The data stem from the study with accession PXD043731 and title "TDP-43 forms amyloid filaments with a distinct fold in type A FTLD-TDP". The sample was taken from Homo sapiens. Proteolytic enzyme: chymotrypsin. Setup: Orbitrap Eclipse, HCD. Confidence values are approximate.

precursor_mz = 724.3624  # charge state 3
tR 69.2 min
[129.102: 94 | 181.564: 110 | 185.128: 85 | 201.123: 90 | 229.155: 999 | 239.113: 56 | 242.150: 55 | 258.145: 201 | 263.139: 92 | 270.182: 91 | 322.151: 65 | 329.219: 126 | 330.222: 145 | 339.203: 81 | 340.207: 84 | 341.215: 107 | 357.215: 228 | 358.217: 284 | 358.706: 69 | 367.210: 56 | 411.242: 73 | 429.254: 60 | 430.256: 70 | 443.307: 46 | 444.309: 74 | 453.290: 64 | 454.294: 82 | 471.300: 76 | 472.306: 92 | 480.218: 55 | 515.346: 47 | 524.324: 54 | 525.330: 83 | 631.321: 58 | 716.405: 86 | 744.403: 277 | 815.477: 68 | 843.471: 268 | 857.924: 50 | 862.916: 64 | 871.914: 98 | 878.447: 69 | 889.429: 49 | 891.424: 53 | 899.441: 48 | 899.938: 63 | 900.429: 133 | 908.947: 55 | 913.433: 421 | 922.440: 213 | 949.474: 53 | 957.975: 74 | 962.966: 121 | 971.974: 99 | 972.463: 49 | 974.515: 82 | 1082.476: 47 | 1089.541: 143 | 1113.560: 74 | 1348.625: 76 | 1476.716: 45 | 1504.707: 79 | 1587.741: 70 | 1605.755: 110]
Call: ASGRTTGIVMDSGDGVTHTVPI
Confidence in the match: 99%
Mods: none; Molecular formula: C90H151N27O33S; Intensity explained: 52%; Backbone bonds with an ion: 11 of 21; Measured neutral mass: 2170.065 Da; Termini: one end was not made by the enzyme; Order not shown by the fragments: A1-G7, S12-D14, G15-V16, P21-I22
Labelled peaks:
229.155 → y2
631.321 → b7
744.403 → b8
843.471 → b9
974.515 → b10
1089.541 → b11
1348.625 → b14
1504.707 → b16
1605.755 → b17
871.914 → b18 2+
922.440 → b19 2+
971.974 → b20 2+
1587.741 → b17-H2O
862.916 → b18-H2O 2+
913.433 → b19-H2O 2+
962.966 → b20-H2O 2+
716.405 → a8
815.477 → a9
1476.716 → a16
201.123 → internal VT
258.145 → internal GVT
270.182 → internal GIV